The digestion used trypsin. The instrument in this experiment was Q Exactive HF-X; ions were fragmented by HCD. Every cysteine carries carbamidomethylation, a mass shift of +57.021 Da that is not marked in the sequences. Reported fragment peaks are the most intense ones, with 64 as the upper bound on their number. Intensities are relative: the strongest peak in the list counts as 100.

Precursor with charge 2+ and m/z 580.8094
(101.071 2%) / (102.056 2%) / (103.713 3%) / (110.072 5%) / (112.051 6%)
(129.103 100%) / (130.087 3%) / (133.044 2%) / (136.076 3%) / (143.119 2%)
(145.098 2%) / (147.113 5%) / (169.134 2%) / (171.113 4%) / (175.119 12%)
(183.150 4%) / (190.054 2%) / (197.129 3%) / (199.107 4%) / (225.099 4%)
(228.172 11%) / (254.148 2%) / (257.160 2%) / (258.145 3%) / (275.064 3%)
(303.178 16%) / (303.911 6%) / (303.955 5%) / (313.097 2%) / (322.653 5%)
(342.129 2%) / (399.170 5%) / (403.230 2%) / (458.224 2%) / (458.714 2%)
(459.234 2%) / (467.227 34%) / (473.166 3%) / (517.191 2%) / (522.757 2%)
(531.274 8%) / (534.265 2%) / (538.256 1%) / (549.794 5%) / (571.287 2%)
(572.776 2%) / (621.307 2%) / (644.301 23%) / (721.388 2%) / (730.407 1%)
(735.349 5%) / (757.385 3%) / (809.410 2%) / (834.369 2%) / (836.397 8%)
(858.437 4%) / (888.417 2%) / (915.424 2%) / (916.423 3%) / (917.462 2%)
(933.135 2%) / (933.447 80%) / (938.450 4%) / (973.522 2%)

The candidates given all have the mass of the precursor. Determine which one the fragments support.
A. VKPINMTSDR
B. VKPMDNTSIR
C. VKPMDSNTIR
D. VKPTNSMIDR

D fits best. Matched b and y ions: 6 for A, 7 for B, 7 for C and 10 for D.

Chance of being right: 99%
Explained peaks: 175.119 y1, 228.172 b2, 403.230 y3, 458.224 y8-H2O²⁺, 458.714 y8-NH3²⁺, 467.227 y8²⁺, 522.757 y9-NH3²⁺, 531.274 y9²⁺, 534.265 y4, 621.307 y5, 735.349 y6, 836.397 y7, 915.424 y8-H2O, 916.423 y8-NH3, 933.447 y8